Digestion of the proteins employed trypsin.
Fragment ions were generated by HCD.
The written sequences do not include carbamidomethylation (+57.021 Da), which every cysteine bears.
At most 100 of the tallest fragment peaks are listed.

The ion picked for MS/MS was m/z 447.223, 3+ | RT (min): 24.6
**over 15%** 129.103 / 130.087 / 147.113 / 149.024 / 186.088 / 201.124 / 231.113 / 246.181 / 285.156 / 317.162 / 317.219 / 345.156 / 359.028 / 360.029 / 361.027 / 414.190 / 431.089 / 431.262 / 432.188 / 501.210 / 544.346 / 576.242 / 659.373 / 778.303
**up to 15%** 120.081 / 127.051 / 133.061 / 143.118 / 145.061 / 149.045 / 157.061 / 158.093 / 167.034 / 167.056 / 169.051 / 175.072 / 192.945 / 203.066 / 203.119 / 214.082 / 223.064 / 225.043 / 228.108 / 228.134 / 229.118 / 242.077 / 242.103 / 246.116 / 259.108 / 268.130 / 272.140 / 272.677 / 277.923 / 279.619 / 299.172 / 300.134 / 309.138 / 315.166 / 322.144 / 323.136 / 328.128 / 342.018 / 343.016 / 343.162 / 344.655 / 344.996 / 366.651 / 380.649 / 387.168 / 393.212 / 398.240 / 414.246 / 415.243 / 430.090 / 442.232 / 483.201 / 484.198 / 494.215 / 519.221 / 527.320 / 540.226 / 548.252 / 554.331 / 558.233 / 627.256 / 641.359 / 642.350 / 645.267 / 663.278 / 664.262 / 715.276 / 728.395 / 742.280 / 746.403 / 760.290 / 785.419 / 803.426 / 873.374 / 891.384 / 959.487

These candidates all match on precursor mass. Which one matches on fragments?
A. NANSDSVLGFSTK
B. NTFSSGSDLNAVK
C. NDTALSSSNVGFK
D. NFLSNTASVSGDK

B, which is NTFSSGSDLNAVK.

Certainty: 0.99
Labelled peaks:
  120.081 immonium F
  129.103 y1-H2O
  130.087 y1-NH3
  147.113 y1
  246.181 y2
  272.677 y5^2+
  285.156 internal-NAV
  299.172 internal-LNA
  317.219 y3
  343.162 internal-DLN
  345.156 b3-H2O
  393.212 y8-H2O^2+
  398.240 internal-LNAV
  431.262 y4
  432.188 b4-H2O
  519.221 b5-H2O
  527.320 y5-NH3
  544.346 y5
  576.242 b6-H2O
  641.359 y6-H2O
  642.350 y6-NH3
  659.373 y6
  663.278 b7-H2O
  664.262 b7-NH3
  728.395 y7-H2O
  746.403 y7
  778.303 b8-H2O
  785.419 y8-H2O
  803.426 y8
  891.384 b9-H2O
  959.487 y10-H2O